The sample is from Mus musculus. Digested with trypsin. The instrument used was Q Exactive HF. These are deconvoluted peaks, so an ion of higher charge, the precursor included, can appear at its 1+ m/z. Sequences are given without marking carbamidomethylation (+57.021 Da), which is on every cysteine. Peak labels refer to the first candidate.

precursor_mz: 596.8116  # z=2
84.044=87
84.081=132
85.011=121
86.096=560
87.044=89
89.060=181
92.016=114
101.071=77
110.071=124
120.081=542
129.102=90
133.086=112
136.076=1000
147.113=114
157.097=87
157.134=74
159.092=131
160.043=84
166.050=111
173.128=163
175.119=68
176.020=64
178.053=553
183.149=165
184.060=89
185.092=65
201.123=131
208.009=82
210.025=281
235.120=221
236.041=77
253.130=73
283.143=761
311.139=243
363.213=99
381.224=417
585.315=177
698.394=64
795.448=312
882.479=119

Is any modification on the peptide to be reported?
No modification to report.

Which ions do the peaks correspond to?
* 84.081 = imm(K-NH3)
* 86.096 = imm(L/I)
* 110.071 = imm(H)
* 120.081 = imm(F)
* 129.102 = y1-H2O
* 136.076 = imm(Y)
* 147.113 = y1
* 157.097 = int(SP-CO)
* 185.092 = int(SP)
* 235.120 = int(PH)
* 283.143 = a2
* 311.139 = b2
* 363.213 = y3-H2O
* 381.224 = y3
* 585.315 = y5
* 698.394 = y6
* 795.448 = y7
* 882.479 = y8

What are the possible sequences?
YFSPIGFPHK
Est. probability: 0.99
Not ruled out: none

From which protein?
Clusterin (Clu, Q06890), residues 204 to 213.

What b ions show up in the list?
b2.